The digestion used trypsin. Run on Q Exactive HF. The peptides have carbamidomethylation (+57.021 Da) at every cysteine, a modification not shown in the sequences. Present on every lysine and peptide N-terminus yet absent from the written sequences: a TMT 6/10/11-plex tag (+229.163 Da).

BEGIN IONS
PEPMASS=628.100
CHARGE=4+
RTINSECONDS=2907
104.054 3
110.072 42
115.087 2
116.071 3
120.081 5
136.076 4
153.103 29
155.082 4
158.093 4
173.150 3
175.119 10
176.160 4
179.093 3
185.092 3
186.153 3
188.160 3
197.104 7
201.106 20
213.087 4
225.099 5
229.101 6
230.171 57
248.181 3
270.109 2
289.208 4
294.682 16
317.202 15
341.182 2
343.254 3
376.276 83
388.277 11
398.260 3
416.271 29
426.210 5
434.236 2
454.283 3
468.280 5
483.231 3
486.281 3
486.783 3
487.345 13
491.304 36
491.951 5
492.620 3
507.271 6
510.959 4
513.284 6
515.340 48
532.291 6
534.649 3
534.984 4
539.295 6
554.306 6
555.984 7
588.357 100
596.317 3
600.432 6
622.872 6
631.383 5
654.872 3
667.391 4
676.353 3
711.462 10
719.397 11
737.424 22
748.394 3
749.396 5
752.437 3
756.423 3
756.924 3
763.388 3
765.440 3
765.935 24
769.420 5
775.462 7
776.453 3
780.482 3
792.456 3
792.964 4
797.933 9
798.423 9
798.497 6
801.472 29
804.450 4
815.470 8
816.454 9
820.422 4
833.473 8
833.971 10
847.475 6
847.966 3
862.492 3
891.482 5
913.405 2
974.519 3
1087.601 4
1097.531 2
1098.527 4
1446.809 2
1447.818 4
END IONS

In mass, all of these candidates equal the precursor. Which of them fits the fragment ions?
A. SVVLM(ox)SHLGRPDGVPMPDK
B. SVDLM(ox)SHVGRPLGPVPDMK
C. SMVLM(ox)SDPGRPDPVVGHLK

It's A: SVVLM(ox)SHLGRPDGVPMPDK. Matches among the b and y ions: 16 for A, 9 for B and 2 for C.

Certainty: 99%
Ion assignments:
immonium M 104.054
immonium H 110.072
PD-CO internal 185.092
SH-CO internal 197.104
PM-CO internal 201.106
PD internal 213.087
SH internal 225.099
PM internal 229.101
intact tag 230.171
PDG internal 270.109
a1 289.208
y3++ 294.682
b1 317.202
y1 376.276
a2 388.277
b2-H2O 398.260
b2 416.271
GRPD internal 426.210
a3 487.345
y2 491.304
b12+++ 513.284
b3 515.340
b13+++ 532.291
y3 588.357
b10-NH3++ 654.872
b5-CH4SO 711.462
y4 719.397
b12++ 769.420
b5 775.462
b13++ 797.933
b6-CH4SO 798.497
y5 816.454
b14++ 847.475
b6 862.492